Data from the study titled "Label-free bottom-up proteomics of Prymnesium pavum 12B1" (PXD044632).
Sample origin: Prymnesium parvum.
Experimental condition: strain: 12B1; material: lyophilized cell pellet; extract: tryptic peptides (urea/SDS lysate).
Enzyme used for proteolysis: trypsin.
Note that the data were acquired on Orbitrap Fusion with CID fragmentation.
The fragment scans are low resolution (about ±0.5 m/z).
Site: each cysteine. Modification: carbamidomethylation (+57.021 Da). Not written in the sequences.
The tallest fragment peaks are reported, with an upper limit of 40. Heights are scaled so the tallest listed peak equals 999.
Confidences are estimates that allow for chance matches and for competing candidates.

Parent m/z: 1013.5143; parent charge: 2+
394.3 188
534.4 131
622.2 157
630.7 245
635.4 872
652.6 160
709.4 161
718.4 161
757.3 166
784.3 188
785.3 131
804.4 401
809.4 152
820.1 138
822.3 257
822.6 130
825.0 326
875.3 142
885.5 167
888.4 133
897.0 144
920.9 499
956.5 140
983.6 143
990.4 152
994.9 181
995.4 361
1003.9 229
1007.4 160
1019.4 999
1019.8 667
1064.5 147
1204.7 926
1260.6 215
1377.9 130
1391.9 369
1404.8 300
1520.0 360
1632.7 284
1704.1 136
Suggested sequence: NAHAIDSLGQPSSLPVYTR
Certainty: 99%
Formula: C88H140N26O29 | Share of listed intensity explained: 60% | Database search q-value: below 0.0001 | Source protein: Prolyl endopeptidase (AB1Y20_008671, A0AB34ITX2) | Precursor neutral mass: 2025.014 Da | Order taken from the database: G9-Q10, P11-L14, P15-R19
Identified fragments: 394.3: b4; 622.2: b6; 635.4: y5; 709.4: b7; 804.4: b8-H2O; 822.3: b8; 920.9: y17^2; 956.5: y18^2; 990.4: b10-NH3; 1007.4: b10; 1019.4: y9; 1204.7: y11; 1260.6: b13-H2O; 1391.9: b14; 1404.8: y13; 1520.0: y14; 1632.7: y15; 1704.1: y16